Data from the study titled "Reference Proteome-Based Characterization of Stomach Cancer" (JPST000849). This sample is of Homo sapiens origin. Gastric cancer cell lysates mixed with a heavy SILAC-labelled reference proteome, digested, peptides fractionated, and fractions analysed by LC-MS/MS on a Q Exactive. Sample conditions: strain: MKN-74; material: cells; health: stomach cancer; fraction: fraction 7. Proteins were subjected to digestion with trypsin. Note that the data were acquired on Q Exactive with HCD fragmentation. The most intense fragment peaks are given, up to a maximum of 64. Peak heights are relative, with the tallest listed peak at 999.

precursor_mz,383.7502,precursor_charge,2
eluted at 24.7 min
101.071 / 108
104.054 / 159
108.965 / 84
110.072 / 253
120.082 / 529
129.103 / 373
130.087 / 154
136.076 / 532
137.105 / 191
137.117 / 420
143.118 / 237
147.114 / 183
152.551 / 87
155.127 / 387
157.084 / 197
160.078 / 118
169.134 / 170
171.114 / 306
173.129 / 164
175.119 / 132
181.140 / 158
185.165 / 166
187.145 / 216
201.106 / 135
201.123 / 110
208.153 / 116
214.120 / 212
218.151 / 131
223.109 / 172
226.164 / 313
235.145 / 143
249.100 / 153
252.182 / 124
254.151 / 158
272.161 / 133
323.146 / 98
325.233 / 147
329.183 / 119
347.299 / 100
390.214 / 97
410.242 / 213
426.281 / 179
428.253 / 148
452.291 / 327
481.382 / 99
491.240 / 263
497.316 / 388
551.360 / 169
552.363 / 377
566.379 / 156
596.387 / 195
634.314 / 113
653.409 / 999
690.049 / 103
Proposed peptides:
1. LGVATVAK[Label:13C(6)15N(2)] | 0.99
Chemical formula: C28[13C]6H63N7[15N]2O10
Backbone bonds with an ion: 7 of 7
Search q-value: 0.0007
From protein: Paxillin (PXN, P49023)
Protein positions: 348-355
Taxon: Homo sapiens
Order not fixed by the main ion series: none
Interpreted peaks: 137.117 y1-H2O; 143.118 a2; 155.127 y1; 171.114 b2; 208.153 y2-H2O; 226.164 y2; 254.151 internal VAT-H2O; 272.161 internal VAT; 325.233 y3; 329.183 internal GVAT; 426.281 y4; 497.316 y5; 596.387 y6; 653.409 y7